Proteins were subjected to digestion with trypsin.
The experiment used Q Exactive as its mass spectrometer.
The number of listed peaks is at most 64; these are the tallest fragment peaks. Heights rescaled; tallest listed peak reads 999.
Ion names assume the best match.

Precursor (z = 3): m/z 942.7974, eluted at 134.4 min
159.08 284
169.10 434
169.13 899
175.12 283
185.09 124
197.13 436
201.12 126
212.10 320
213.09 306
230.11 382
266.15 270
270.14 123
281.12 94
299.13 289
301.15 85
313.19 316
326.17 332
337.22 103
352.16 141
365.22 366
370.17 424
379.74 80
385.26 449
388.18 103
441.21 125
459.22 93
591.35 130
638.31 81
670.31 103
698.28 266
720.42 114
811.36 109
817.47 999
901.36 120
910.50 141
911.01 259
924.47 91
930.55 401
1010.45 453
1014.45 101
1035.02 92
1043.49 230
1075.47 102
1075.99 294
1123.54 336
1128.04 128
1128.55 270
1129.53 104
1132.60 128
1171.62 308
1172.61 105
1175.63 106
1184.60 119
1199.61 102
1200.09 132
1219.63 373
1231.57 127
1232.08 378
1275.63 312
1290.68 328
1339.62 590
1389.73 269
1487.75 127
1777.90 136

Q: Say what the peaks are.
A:
- y1 +R, 175.12
- y3 +PI, 385.26
- y6 +PTH, 720.42
- y7 +P, 817.47
- y8 +L, 930.55
- y10 +SD, 1132.60
- y11 +S, 1219.63
- y12 +A, 1290.68
- y13 +V, 1389.73
- y17, 1777.90
- y19²⁺ +YQ, 1035.02
- y21²⁺ +DA, 1128.04
- y22²⁺ +L, 1184.60
- b2 +AS, 159.08
- b3 +A, 230.11
- b5 +SA, 388.18
- b6 +A, 459.22
- b3-H2O, 212.10
- b4-H2O, 299.13
- b5-H2O, 370.17
- b6-H2O, 441.21
- internal ASAA, 301.15
- internal DLP, 326.17
- y21²⁺ iso1, 1128.55

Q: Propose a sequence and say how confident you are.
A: ASASAALDAYQSATEVASSDLPPTHPIR (prob. 99%)